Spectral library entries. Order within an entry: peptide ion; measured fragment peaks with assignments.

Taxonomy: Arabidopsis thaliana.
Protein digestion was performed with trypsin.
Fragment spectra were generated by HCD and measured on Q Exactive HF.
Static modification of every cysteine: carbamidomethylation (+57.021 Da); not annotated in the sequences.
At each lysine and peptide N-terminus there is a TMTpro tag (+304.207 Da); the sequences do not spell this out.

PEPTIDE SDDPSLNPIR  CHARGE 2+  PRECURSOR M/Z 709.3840
101.071   5
102.055   7
110.071   75
166.060   9
175.119   19 y1
225.098   7
227.102   5
230.170   28
232.176   7
237.134   4
242.150   14
256.144   4
258.108   4
270.144   4
301.790   4
305.213   20 intact tag
348.255   5
368.229   8 y3-NH3
385.254   6 y3
388.287   10
430.275   6
434.256   20
451.318   37
482.269   5 y4-NH3
507.272   4 b2
520.785   11
522.355   16
547.339   17
550.307   6
555.297   6
564.301   7
565.359   5
580.361   4
585.333   5
590.821   4
620.852   6
622.298   22 b3
651.394   9
656.373   6
664.431   6
675.397   21
684.376   4
691.407   16
692.394   21
776.446   8
779.442   4 y7-NH3
780.440   8
796.465   100 y7
804.440   50
806.385   4 b5
863.476   9
875.522   6
890.526   19
903.507   34
911.494   10 y8
926.489   7
934.517   8
953.495   4
1021.547   9
1033.527   5
1258.647   5
1260.655   8
1261.637   13
1262.642   20
P(correct): 0.99

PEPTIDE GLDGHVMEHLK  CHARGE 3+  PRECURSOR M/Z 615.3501
101.071   5
102.055   7 imm E
110.072   100 imm H
112.088   5
120.081   42
136.076   21
158.093   6
175.119   20
205.098   6
207.113   20
230.171   35
232.177   9
235.108   9
267.109   5
274.690   9
305.215   31 intact tag
322.670   17
323.225   5
341.181   5
351.236   7 y3++
362.236   6 b1
375.234   10
376.251   8
378.720   36
388.288   19
392.246   5
392.718   45 b5++
398.149   6 MEH internal
402.735   6
418.298   6
440.283   9
442.252   14 b6++
450.318   5
451.320   91 y1
459.276   7
468.278   37
490.294   9
522.267   6
548.374   45
551.317   10
564.405   33 y2
572.295   8 b8++
575.348   7
590.347   19 b3
594.358   5
618.381   5
647.369   42 b4
662.416   6
694.385   13
701.463   14 y3
717.448   6
756.433   8 a5
784.428   15 b5
802.442   11
830.510   5 y4
883.498   5 b6
917.467   10
961.548   8 y5
1054.554   5
1068.556   6
1069.556   8
1071.569   13
1072.572   18
1073.579   26
P(correct): 0.99

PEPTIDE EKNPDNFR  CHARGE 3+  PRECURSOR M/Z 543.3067
110.072   5
112.087   6 imm R-NH3
120.081   12 imm F
158.092   8 y1-NH3
175.119   34 y1
175.156   5
178.166   6
219.510   6
230.171   49
232.177   19
234.124   4
305.161   5 y2-NH3
305.214   32 intact tag
322.187   7 y2
348.257   11
376.252   31
388.288   12
419.204   10 y3-NH3
433.784   5 b2++
434.258   9 b1
436.230   76 y3
451.320   39
477.300   5
490.804   14 b3++
501.762   5
505.295   41
582.361   24
596.845   8 b5++
608.341   7
631.283   5 y5-NH3
636.335   21
648.310   16 y5
654.344   10
700.357   4
711.401   21
734.395   5
734.891   8
735.893   12
736.396   19
736.897   25
742.328   5
745.325   6 y6-NH3
762.352   6 y6
782.439   16
855.477   9
857.485   14
909.495   6
911.503   7
925.513   6
926.514   55
927.512   60
929.521   100
1002.519   4
1037.574   5
1296.663   6
1298.676   6
1300.681   9
1307.673   6
1309.669   9
1311.656   8
1313.689   16
1315.696   24
1317.703   34
1319.703   23
P(correct): 0.99